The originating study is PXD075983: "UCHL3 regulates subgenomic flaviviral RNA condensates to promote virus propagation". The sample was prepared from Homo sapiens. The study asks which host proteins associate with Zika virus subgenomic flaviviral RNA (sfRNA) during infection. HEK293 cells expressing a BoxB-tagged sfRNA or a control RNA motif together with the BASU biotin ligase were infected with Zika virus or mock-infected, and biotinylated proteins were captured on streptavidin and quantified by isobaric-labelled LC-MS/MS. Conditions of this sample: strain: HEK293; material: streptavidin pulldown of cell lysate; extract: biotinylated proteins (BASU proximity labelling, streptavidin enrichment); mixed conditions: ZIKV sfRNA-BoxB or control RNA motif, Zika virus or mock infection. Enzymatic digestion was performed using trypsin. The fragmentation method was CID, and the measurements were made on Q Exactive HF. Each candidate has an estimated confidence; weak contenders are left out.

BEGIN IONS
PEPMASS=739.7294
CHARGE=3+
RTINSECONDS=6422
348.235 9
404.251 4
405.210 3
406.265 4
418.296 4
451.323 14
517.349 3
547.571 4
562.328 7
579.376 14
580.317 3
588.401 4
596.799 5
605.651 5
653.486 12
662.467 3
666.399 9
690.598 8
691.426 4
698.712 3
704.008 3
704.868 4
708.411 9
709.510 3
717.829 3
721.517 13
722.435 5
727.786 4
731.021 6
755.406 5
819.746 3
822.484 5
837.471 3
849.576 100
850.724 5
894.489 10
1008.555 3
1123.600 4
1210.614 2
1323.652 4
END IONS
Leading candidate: (+304.21)-IVASM(+15.99)WDSLGEEQK(+304.21), confident, 99%
Mass error: +0.9 ppm
Observed mass: 2216.166 Da
Peaks accounted for: 451.323 = y1, 579.376 = y2, 708.411 = y3, 837.471 = y4, 894.489 = y5, 418.296 = b1, 517.349 = b2, 588.401 = b3, 822.484 = b5, 1008.555 = b6, 1123.600 = b7, 1210.614 = b8, 1323.652 = b9, 596.799 = y8-NH3 2+